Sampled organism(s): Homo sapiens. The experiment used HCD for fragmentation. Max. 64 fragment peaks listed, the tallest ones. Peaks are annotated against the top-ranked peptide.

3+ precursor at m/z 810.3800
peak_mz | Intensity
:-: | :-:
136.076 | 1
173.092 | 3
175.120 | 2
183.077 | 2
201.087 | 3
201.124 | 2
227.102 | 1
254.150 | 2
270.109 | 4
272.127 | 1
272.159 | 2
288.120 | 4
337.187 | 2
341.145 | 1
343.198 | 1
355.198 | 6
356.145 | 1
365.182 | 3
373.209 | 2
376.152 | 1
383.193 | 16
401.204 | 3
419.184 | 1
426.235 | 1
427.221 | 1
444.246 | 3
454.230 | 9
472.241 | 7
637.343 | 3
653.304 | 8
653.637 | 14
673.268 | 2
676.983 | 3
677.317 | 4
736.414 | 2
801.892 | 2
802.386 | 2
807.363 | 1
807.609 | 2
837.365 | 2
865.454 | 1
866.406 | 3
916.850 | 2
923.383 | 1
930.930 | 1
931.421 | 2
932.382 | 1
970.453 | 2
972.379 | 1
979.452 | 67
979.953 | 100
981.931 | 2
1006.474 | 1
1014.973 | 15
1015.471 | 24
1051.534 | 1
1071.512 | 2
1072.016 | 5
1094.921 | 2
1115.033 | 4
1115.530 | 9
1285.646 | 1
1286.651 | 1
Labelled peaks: 136.076 = imm(Y) | 173.092 = a2 | 175.120 = y1 | 183.077 = b2-H2O | 201.087 = b2 | 201.124 = internal SL | 227.102 = internal PE | 254.150 = internal ASL-H2O | 270.109 = b3-H2O | 272.159 = internal ASL | 288.120 = b3 | 343.198 = internal ASLA | 356.145 = internal PEE | 373.209 = a4 | 383.193 = b4-H2O | 401.204 = b4 | 444.246 = a5 | 454.230 = b5-H2O | 472.241 = b5 | 637.343 = y5 | 673.268 = internal PEETTD | 736.414 = y6 | 865.454 = y7 | 866.406 = y14++ | 930.930 = y15++ | 970.453 = y16-H2O++ | 979.452 = y16++ | 979.953 = y16++ M+1 | 1014.973 = y17++ | 1015.471 = y17++ M+1 | 1051.534 = y8 | 1071.512 = y18++ | 1072.016 = y18++ M+1 | 1115.033 = y19++ | 1115.530 = y19++ M+1 | 1285.646 = y10 | 1286.651 = y10 M+1
Candidates:
- EASLAPEETTDSFWEVGNYKR [99%]
PTMs: none | Elemental formula: C107H157N27O38 | Calculated mass: 2428.1183 Da | Backbone bonds with an ion: 12 of 20 | Source protein: Protein kinase C and casein kinase substrate in neurons protein 1 (PACSIN1, Q9BY11) | Taxon: Homo sapiens